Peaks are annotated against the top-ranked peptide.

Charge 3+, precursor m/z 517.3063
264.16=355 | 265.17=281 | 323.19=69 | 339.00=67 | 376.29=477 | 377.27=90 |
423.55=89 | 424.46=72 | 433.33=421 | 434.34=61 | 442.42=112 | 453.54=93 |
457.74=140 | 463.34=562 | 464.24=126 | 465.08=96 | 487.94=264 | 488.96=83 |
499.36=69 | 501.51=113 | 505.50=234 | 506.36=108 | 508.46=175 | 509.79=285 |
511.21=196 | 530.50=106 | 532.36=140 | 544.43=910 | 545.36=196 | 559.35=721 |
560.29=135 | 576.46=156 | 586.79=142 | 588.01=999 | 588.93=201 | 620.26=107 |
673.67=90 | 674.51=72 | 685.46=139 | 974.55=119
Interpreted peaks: 588.01 = b10++, 559.35 = b9++, 376.29 = y1, 433.33 = y2, 509.79 = b8++, 532.36 = y3, 377.27 = y1 iso1, 339.00 = y5++, 434.34 = y2 iso1
Leading candidate: (tmt)-VM(ox)LVGESGVGK(tmt)
Estimated confidence: very likely
Mods: a TMT 6/10/11-plex tag on the N-terminus, oxidation on M2 and a TMT 6/10/11-plex tag on K11
Theoretical neutral mass: 1548.8951 Da
Precursor error: +1.3 ppm
Bonds covered: 4 of 10
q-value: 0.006
Protein match: GTP-binding protein REM 2 (REM2, Q8IYK8)
Protein positions: 117-127
Species: Homo sapiens
Neutral mass: 1548.897 Da
Order not shown by the fragments: V1-E6, S7-G8

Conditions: In terms of species, the sample is from Homo sapiens. The peptides result from digestion with trypsin. MS2 spectra: CID, acquired on Orbitrap Fusion. Fragment masses are of low resolution, good to about 0.5 m/z.